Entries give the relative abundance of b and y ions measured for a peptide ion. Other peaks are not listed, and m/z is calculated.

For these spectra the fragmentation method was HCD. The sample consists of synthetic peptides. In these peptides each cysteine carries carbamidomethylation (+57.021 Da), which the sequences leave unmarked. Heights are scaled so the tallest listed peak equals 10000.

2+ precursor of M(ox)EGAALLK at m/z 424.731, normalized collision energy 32
147.113 = 10000 [y1]
260.197 = 5732 [y2]
277.085 = 1310 [b2]
334.107 = 828 [b3]
373.281 = 3054 [y3]
405.144 = 563 [b4]
444.318 = 2554 [y4]
476.181 = 986 [b5]
515.355 = 1122 [y5]
572.377 = 7534 [y6]
589.265 = 247 [b6]
701.419 = 2303 [y7]

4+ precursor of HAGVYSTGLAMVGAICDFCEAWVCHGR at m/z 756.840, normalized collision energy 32
175.119 = 1924 [y1]
232.140 = 1891 [y2]
365.193 = 1299 [b4]
369.199 = 1968 [y3]
443.725 = 2629 [b9^2+]
479.243 = 4128 [b10^2+]
528.257 = 1107 [b5]
529.230 = 5952 [y4]
544.763 = 906 [b11^2+]
628.298 = 4543 [y5]
661.282 = 768 [y10^2+]
716.336 = 906 [b7]
718.795 = 1100 [y11^2+]
773.358 = 7495 [b8]
798.811 = 4768 [y12^2+]
814.378 = 3291 [y6]
855.353 = 3301 [y13^2+]
885.415 = 2169 [y7]
886.442 = 6992 [b9]
890.871 = 1475 [y14^2+]
919.382 = 8999 [y15^2+]
957.479 = 10000 [b10]
968.916 = 3523 [y16^2+]
1014.457 = 1534 [y8]
1034.436 = 872 [y17^2+]
1069.955 = 1074 [y18^2+]
1070.469 = 854 [b20^2+]
1088.519 = 4485 [b11]
1174.488 = 2035 [y9]
1321.557 = 1748 [y10]
1596.614 = 1238 [y12]

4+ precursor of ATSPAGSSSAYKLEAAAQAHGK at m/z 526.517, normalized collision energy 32
147.113 = 1768 [y1]
173.092 = 1708 [b2]
204.134 = 2032 [y2]
260.124 = 3152 [b3]
306.167 = 681 [y6^2+]
341.193 = 1671 [y3]
377.204 = 800 [y8^2+]
412.230 = 3098 [y4]
482.256 = 656 [y14^3+]
498.267 = 2034 [y10^2+]
540.278 = 2178 [y16^3+]
540.289 = 2178 [y5]
559.285 = 1453 [y17^3+]
562.315 = 969 [y11^2+]
582.964 = 1254 [y18^3+]
611.326 = 2129 [y6]
615.315 = 10000 [y19^3+]
643.846 = 1428 [y12^2+]
644.325 = 1373 [y20^3+]
682.363 = 2491 [y7]
722.881 = 1119 [y14^2+]
753.400 = 2246 [y8]
766.397 = 1545 [y15^2+]
838.424 = 4648 [y17^2+]
873.942 = 3599 [y18^2+]
882.443 = 2079 [y9]
995.527 = 1663 [y10]